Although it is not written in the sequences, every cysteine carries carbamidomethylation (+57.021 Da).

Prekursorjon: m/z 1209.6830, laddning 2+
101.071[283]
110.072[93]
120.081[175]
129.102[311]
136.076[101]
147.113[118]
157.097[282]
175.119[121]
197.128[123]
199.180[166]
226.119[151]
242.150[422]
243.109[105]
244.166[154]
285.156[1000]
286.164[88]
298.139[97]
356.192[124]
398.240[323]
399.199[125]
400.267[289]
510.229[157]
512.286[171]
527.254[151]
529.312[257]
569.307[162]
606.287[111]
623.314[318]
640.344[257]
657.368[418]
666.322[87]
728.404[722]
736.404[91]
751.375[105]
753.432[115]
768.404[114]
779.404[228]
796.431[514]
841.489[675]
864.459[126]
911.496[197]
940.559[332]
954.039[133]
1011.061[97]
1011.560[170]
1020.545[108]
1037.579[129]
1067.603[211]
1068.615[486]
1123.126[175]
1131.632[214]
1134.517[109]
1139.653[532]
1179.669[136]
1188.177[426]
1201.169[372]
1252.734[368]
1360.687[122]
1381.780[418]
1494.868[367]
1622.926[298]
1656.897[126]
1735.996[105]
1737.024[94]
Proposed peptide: [Carbamyl]-LQLNGNLQLELAQVLAQERPK, 99%
Modified residues: carbamylation on the N-terminus; Mass error: +5.1 ppm; Cleavages seen: 20 of 20; Protein match: Fatty acid synthase (FASN, P49327); Species: Homo sapiens; Precursor neutral mass: 2417.351 Da; Order not shown by the fragments: none
Assigned peaks: 101.071: imm(Q), 129.102: a1, 147.113: y1, 157.097: b1, 242.150: internal QL, 244.166: y2, 285.156: b2, 356.192: internal QLN, 398.240: b3, 399.199: internal LNGN, 400.267: y3, 512.286: b4, 529.312: y4, 569.307: b5, 640.344: y5-NH3, 657.368: y5, 666.322: b6-NH3, 728.404: y6, 779.404: b7-NH3, 796.431: b7, 841.489: y7, 940.559: y8, 954.039: y17++, 1011.061: y18++, 1011.560: y18++ isotope, 1020.545: b9-NH3, 1037.579: b9, 1067.603: y19++, 1068.615: y9, 1123.126: y20-NH3++, 1131.632: y20++, 1139.653: y10, 1201.169: precursor-NH3++, 1252.734: y11, 1381.780: y12, 1494.868: y13, 1622.926: y14, 1735.996: y15

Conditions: Organism(s): Homo sapiens. Experimental condition: material: cell line; strain: SNU119. Protease: trypsin. Fragmentation used: HCD.